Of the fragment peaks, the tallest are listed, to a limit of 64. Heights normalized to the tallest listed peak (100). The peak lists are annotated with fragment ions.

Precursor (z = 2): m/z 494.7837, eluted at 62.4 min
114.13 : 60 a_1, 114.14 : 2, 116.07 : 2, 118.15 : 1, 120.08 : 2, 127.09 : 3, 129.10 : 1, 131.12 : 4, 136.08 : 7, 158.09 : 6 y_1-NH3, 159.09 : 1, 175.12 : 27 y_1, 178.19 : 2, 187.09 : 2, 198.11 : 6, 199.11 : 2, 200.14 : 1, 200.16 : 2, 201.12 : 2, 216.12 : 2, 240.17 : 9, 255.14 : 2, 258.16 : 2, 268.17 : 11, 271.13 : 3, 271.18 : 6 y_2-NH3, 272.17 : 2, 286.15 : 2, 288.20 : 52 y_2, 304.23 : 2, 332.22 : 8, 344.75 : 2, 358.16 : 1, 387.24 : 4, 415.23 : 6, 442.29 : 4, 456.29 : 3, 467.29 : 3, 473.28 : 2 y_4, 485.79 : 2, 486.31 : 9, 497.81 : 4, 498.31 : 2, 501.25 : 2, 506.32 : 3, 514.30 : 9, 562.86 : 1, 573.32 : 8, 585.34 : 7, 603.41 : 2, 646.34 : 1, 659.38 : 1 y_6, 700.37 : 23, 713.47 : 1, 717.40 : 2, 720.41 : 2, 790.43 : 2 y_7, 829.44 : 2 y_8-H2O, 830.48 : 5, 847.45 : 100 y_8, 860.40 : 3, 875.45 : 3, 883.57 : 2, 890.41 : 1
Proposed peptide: [Dimethyl]-IGMSVNALR [90%]
Monoisotopic mass: 987.5535 Da; Precursor mass error: -0.7 ppm; Cleavages seen: 6 of 8; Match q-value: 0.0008; Neutral mass: 987.553 Da

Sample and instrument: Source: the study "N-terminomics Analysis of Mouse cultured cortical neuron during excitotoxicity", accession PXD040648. The sample derives from Mus musculus. Experimental condition: strain: C57BL/6; material: primary cortical neurons (embryonic, 7 days in vitro); medium: neurobasal medium with B27; extract: N-terminal peptide enrichment (TAILS); fraction: fraction 1. Peptides were generated by digestion with trypsin. Recorded with HCD fragmentation (instrument: LTQ Orbitrap).